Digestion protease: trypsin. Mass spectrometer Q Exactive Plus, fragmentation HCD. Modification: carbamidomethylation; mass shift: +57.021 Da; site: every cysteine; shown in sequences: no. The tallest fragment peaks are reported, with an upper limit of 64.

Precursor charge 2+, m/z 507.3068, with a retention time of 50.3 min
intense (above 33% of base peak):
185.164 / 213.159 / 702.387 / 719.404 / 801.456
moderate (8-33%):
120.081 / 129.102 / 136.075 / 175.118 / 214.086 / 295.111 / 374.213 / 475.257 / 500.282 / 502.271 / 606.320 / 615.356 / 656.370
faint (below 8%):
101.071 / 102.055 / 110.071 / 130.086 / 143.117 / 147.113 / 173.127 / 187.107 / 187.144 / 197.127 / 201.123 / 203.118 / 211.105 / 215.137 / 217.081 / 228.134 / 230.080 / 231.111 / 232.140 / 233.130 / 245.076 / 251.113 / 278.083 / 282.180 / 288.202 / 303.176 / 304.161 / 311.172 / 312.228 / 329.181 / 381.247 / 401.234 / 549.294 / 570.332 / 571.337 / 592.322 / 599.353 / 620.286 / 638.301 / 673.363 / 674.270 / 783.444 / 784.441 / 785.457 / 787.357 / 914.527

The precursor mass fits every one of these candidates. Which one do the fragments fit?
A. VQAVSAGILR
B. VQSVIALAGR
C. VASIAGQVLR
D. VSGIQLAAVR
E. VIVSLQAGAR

Choice E, VIVSLQAGAR. Tally of matched b and y ions: 4 for A, 5 for B, 3 for C, 3 for D and 10 for E.

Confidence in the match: 99%
Matched peaks: y8 (801.46) | a2 (185.16) | y7 (702.39) | b2 (213.16) | y5 (502.27) | y1 (175.12) | y6 (615.36) | y4 (374.21) | VS internal (187.11) | SL-CO internal (173.13) | b4-H2O (381.25) | y3 (303.18) | imm. Q (101.07) | y8²⁺ (401.23) | SL internal (201.12) | b3 (312.23) | SLQ-H2O internal (311.17) | SLQ internal (329.18) | y8-H2O (783.44)